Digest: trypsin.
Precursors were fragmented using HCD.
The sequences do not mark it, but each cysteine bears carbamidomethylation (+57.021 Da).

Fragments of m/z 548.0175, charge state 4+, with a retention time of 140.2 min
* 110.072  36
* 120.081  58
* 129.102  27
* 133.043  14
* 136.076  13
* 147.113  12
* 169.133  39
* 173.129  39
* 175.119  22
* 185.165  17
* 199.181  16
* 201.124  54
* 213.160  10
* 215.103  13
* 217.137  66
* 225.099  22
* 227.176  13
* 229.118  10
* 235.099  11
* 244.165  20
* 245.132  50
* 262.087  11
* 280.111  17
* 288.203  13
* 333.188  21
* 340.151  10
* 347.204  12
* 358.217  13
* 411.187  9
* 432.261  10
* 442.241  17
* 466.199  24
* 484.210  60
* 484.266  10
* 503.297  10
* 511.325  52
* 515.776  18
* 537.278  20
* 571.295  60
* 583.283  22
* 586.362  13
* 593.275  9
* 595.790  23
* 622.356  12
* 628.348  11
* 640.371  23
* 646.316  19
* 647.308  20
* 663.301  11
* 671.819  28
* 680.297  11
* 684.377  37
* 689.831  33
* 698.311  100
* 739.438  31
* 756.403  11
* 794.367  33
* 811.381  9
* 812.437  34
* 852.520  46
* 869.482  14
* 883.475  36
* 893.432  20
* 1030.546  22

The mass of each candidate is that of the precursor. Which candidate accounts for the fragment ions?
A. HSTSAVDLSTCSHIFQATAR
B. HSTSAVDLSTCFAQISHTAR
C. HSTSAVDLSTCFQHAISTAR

The answer is B.

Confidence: 99%
Matched peaks: y1 175.119 | y3 347.204 | y4 484.266 | y5 571.295 | y6 684.377 | y7 812.437 | y8 883.475 | y8²⁺ 442.241 | y9 1030.546 | y9²⁺ 515.776 | y10²⁺ 595.790 | y11²⁺ 646.316 | y12²⁺ 689.831 | b2 225.099 | b5 484.210 | b6 583.283 | b7 698.311 | b7-H2O 680.297 | int. LS-CO 173.129 | int. LS 201.124 | int. VD 215.103 | int. DL 229.118 | int. TC 262.087 | immonium H 110.072 | immonium F 120.081 | immonium C(cam) 133.043